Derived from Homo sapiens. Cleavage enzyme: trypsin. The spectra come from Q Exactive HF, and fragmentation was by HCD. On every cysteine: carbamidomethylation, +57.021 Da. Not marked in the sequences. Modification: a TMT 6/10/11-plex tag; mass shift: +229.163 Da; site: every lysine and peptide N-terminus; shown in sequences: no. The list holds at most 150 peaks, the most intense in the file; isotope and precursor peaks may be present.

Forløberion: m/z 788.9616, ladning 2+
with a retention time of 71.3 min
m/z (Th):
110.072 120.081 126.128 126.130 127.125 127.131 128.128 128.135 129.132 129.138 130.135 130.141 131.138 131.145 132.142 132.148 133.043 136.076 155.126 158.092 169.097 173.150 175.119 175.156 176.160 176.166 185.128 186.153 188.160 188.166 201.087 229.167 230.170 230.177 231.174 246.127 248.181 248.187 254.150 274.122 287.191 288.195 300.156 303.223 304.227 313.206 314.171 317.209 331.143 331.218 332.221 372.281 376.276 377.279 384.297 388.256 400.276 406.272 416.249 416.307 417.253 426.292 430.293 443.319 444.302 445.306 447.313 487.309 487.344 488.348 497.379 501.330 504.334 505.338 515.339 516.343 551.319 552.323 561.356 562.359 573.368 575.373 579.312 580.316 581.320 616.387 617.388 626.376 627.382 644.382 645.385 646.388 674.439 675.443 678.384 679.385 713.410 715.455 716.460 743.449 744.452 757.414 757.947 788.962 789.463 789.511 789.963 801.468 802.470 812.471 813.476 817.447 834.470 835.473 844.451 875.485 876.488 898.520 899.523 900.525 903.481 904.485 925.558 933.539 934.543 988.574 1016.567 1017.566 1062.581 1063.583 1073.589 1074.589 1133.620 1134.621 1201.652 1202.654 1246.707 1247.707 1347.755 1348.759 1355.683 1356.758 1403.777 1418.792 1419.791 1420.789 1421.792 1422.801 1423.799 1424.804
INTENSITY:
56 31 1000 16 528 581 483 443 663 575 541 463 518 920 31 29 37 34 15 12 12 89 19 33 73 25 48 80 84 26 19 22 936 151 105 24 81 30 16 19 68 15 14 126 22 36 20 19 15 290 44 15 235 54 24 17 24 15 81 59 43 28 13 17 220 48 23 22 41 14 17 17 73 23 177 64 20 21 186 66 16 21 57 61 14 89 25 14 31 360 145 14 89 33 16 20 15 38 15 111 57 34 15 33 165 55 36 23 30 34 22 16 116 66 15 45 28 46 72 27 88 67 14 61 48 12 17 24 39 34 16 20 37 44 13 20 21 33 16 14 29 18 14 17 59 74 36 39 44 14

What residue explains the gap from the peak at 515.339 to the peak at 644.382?
The separation is 129.043, consistent with glutamate (E) at residue mass 129.043.

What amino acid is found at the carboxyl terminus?
The residue is lysine (K).

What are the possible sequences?
TLAEVCLGQK
How sure: near certain, 99%

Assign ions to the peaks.
mz,ion
126.128,tag reporter
126.130,tag reporter
127.125,tag reporter
127.131,tag reporter
128.128,tag reporter
128.135,tag reporter
129.132,tag reporter
129.138,tag reporter
130.135,tag reporter
130.141,tag reporter
131.138,tag reporter
131.145,tag reporter
132.142,tag reporter iso1
132.148,tag reporter iso1
133.043,immonium C(cam)
185.128,int LA
201.087,int AE
230.170,intact tag
231.174,intact tag iso1
246.127,int CL-CO
274.122,int CL
300.156,int AEV
303.223,a(1)
304.227,a(1) iso1
314.171,int LAE
331.143,int CLG
331.218,b(1)
332.221,b(1) iso1
376.276,y(1)
377.279,y(1) iso1
416.307,a(2)
426.292,b(2)-H2O
444.302,b(2)
445.306,b(2) iso1
487.309,y(2)-NH3
487.344,a(3)
488.348,a(3) iso1
504.334,y(2)
505.338,y(2) iso1
515.339,b(3)
516.343,b(3) iso1
561.356,y(3)
562.359,y(3) iso1
616.387,a(4)
617.388,a(4) iso1
626.376,b(4)-H2O
644.382,b(4)
645.385,b(4) iso1
646.388,b(4) iso2
674.439,y(4)
675.443,y(4) iso1
715.455,a(5)
716.460,a(5) iso1
743.449,b(5)
744.452,b(5) iso1
788.962,precursor(2+)
817.447,y(5)-NH3
834.470,y(5)
835.473,y(5) iso1
875.485,a(6)
876.488,a(6) iso1
903.481,b(6)
904.485,b(6) iso1
933.539,y(6)
934.543,y(6) iso1
988.574,a(7)
1016.567,b(7)
1062.581,y(7)
1063.583,y(7) iso1
1073.589,b(8)
1074.589,b(8) iso1
1133.620,y(8)
1134.621,y(8) iso1
1201.652,b(9)
1246.707,y(9)